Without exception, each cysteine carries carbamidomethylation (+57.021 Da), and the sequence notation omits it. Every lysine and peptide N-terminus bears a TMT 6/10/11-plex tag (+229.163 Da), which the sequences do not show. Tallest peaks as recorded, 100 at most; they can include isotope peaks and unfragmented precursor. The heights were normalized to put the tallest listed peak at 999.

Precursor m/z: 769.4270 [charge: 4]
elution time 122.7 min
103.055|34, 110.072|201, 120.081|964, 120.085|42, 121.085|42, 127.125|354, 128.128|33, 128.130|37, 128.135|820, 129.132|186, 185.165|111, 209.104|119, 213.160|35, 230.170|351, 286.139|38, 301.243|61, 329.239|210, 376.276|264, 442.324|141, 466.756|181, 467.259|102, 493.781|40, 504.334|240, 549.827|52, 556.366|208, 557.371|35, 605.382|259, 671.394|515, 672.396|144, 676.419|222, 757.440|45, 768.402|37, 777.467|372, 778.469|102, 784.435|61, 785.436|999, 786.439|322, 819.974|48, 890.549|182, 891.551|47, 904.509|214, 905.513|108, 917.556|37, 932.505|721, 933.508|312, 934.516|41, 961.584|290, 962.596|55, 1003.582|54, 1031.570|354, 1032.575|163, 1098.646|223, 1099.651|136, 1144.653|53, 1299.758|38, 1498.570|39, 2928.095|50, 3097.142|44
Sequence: VINDNFVIVEGLM(ox)STVHAITATQK
ID confidence: confident
PTMs: oxidation on M13; Calculated monoisotopic mass: 3073.6888 Da; Intensity explained: 93%; Backbone bonds with an ion: 16 of 23; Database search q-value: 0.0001; Organism: Danio rerio; Measured neutral mass: 3073.679 Da; Residues the ladder does not order: V9-V16
Identified fragments:
imm. H 110.072
imm. F 120.081
imm. F 13C 121.085
reporter ion 127.125
reporter ion 128.128
reporter ion 128.130
reporter ion 128.135
reporter ion 129.132
internal VI-CO 185.165
internal HA 209.104
internal VI 213.160
cleaved tag 230.170
internal VEG 286.139
a1 301.243
b1 329.239
y1 376.276
b2 442.324
y2 504.334
y8 2+ 549.827
b3 556.366
b3 13C 557.371
y3 605.382
b4 671.394
b4 13C 672.396
y4 676.419
a5 757.440
y5 777.467
y5 13C 778.469
b5 785.436
b5 13C 786.439
y6 890.549
y6 13C 891.551
a6 904.509
a6 13C 905.513
b6 932.505
b6 13C 933.508
b6 13C2 934.516
y7 961.584
y7 13C 962.596
a7 1003.582
b7 1031.570
b7 13C 1032.575
y8 1098.646
y8 13C 1099.651
b8 1144.653

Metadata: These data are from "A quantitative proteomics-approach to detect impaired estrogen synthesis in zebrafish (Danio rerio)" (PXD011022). Organism: Danio rerio. The sample: material: liver; time: 21 days exposure. Proteolysis: trypsin. The instrument was Q Exactive.